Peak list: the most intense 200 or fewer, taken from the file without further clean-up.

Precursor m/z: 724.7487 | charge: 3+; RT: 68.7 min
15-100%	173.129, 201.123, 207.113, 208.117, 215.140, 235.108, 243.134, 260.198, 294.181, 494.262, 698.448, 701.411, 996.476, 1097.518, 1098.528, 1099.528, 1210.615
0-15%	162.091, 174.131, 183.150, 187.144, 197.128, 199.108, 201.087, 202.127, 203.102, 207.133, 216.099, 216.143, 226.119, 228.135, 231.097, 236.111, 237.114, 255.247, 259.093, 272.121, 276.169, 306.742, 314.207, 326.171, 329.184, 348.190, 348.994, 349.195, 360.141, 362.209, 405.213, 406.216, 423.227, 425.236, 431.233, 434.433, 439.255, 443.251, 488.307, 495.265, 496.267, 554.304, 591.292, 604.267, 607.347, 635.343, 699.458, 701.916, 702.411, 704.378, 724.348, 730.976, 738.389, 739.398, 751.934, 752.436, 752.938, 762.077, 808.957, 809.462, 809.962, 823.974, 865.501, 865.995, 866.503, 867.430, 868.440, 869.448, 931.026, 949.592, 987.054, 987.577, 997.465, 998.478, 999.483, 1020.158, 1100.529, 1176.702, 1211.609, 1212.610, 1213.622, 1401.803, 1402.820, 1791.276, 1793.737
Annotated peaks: 173.129: a2, 174.131: a2 13C, 201.123: b2, 202.127: b2 13C, 260.198: y2, 314.207: b3, 329.184: int. INT, 425.236: b4-H2O, 439.255: int. PLLD, 443.251: b4, 488.307: y4, 591.292: int. PQVEH, 698.448: y6, 699.458: y6 13C, 701.411: y12++, 701.916: y12++ 13C, 702.411: y12++ 13C2, 704.378: int. PQVEHL, 751.934: y13++, 752.436: y13++ 13C, 752.938: y13++ 13C2, 808.957: y14++, 809.462: y14++ 13C, 809.962: y14++ 13C2, 865.501: y15++, 865.995: y15++ 13C, 866.503: y15++ 13C2, 1176.702: y10, 1401.803: y12
Best hit: TVLEINTPQVEHLPLLDIK
Chance of being right: 0.99
PTMs: none | Chemical formula: C99H166N24O30 | Monoisotopic mass: 2171.2202 Da | Precursor mass error: +1.9 ppm | Matched intensity: 30% | Cleavages seen: 10 of 18

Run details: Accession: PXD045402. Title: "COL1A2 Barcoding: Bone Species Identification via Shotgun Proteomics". The proteins underwent trypsin digestion. MS2 spectra: HCD, acquired on Q Exactive.